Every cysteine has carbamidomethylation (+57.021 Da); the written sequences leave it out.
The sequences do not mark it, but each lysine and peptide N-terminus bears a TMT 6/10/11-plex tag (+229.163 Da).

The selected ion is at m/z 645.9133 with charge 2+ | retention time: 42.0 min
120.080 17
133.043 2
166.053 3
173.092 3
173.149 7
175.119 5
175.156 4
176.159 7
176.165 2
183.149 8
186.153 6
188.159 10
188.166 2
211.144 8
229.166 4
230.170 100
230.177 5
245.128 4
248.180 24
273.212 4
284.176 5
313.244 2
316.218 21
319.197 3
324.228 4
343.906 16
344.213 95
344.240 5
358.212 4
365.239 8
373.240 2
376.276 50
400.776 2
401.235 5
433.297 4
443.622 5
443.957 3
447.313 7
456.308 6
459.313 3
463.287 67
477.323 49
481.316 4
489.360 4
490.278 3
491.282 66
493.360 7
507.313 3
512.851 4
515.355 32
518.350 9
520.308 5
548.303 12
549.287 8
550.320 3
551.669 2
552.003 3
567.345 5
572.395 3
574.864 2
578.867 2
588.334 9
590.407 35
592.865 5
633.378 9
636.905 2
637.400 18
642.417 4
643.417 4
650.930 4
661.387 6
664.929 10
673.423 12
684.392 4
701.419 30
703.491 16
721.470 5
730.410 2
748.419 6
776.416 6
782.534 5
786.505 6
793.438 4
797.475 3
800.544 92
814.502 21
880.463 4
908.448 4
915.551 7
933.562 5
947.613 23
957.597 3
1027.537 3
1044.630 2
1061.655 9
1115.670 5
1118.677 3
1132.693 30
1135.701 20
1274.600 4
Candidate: NFPLLTK, 0.99
PTMs: only the fixed ones
Theoretical neutral mass: 1289.8113 Da
Precursor mass error: +0.6 ppm
Protein: Tryptophan 5-hydroxylase 2 (Tph2, Q8CGU9)
Location: 237-243
Protein's organism: Rattus norvegicus
Neutral mass: 1289.812 Da
Stretches of unproven order: none
Explained peaks:
- y(1), 376.276
- y(2), 477.323
- y(3), 590.407
- y(4), 703.491
- y(5), 800.544
- y(5)++, 400.776
- y(6), 947.613
- b(1), 344.213
- b(2), 491.282
- b(3), 588.334
- b(4), 701.419
- b(5), 814.502
- b(6), 915.551
- y(2)-H2O, 459.313
- y(3)-H2O, 572.395
- y(5)-H2O, 782.534
- b(4)-NH3, 684.392
- b(5)-NH3, 797.475
- a(1), 316.218
- a(2), 463.287
- a(4), 673.423
- a(5), 786.505
- precursor-H2O++, 636.905
- precursor-NH3++, 637.400
- internal-PL-CO, 183.149
- internal-PL, 211.144
- internal-FP, 245.128
- internal-PLL, 324.228
- internal-FPL, 358.212
- immonium F, 120.080
- whole tag, 230.170

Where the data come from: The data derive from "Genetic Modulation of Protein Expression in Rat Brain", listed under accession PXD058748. The biological source of the sample is Rattus norvegicus. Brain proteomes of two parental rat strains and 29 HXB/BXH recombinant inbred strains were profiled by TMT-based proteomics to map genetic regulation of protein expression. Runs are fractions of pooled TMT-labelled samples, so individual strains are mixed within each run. Conditions of this sample: material: whole brain. The enzyme used for digestion was trypsin. Fragmentation was carried out by HCD, with Orbitrap Fusion as the instrument.